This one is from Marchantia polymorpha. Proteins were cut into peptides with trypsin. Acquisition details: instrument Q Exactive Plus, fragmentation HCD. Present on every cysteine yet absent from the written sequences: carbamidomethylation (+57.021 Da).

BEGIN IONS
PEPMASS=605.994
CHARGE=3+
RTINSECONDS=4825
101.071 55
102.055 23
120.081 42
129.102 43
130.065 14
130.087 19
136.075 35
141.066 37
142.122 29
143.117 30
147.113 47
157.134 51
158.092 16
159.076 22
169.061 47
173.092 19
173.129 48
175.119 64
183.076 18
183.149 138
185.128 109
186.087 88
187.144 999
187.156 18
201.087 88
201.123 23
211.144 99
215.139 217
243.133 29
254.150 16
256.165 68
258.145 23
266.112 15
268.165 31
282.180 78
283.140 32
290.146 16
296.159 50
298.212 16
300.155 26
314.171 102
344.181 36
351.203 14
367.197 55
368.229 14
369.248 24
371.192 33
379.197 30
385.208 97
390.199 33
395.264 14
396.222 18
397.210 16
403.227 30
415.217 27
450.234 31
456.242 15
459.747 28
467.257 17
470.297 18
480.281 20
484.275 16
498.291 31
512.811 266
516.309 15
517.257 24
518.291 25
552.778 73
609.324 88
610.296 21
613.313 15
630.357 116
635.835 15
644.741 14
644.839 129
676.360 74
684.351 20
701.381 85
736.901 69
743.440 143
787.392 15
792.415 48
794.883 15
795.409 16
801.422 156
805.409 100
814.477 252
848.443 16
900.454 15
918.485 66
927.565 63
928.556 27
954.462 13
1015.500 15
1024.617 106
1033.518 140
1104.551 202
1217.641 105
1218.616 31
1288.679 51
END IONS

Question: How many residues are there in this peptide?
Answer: It has 17 residues.

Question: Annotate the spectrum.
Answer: y1 +K = 147.11, y3 +NE = 390.20, y4 +K = 518.29, y6 +AS = 676.36, y7 +E = 805.41, y8 +I = 918.49, y8++ = 459.75, y9 +D = 1033.52, y9++ = 517.26, y10 +A = 1104.55, y10++ = 552.78, y11 +L = 1217.64, y11++ = 609.32, y12 +A = 1288.68, y12++ = 644.84, y13++ +L = 701.38, y14++ +A = 736.90, y15++ +E = 801.42, b2 +TI = 215.14, b3 +E = 344.18, b4 +A = 415.22, y1-H2O = 129.10, y1-NH3 = 130.09, y2-H2O = 258.15, y7-H2O = 787.39, y9-H2O = 1015.50, y12-H2O++ = 635.84, y15-H2O++ = 792.42, b4-H2O = 397.21, a2 = 187.14, int(AS-H2O) = 141.07, int(AL-CO) = 157.13, int(AS) = 159.08, int(EA-CO) = 173.09, int(EA-H2O) = 183.08, int(AL) = 185.13, int(EA) = 201.09, int(IE) = 243.13, int(ALA) = 256.17, int(IEA-H2O) = 296.16, int(LAL) = 298.21, int(LAD) = 300.16, int(IEA) = 314.17, int(ALAL) = 369.25, int(ALAD) = 371.19, int(EALA) = 385.21, E immonium = 102.06

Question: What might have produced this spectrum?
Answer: TIEALALADIEASKNEK
How sure: firm
Apparently also in the isolation window: ANPLAINLIDR (2+, m/z 605.35): y1 = 175.12, b2 = 186.09, b3 = 283.14, y2 = 290.15, b4 = 396.22, y3 = 403.23, b5 = 467.26, y5 = 630.36, y6 = 743.44, y7 = 814.48, y8 = 927.57, y9 = 1024.62